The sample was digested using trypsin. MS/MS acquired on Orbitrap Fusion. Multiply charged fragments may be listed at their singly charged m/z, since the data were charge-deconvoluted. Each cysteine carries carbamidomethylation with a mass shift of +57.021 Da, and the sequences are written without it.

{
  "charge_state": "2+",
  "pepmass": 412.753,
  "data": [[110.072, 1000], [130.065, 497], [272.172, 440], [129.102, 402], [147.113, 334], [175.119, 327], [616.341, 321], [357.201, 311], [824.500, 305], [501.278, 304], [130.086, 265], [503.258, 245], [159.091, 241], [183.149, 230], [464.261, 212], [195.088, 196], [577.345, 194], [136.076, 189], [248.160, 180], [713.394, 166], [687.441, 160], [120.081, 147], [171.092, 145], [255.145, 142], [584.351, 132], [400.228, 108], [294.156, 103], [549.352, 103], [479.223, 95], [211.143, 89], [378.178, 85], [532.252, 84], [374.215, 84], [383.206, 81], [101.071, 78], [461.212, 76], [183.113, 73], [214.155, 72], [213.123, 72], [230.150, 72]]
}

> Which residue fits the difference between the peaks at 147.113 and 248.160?
Peak-to-peak difference 101.047; matches threonine (T), residue mass 101.048.

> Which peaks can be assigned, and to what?
147.113  y1 +K
248.160  y2 +T
687.441  y7
195.088  b2 +HG
294.156  b3 +V
464.261  b5 +LG
577.345  b6 +L
129.102  y1-18
130.086  y1-17
230.150  y2-18
549.352  a6
824.500  precursor
110.072  imm(H)

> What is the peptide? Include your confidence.
HGVLGLTK
Confidence: 99%
Next best: none in contention

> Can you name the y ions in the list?
y1, y2 and y7.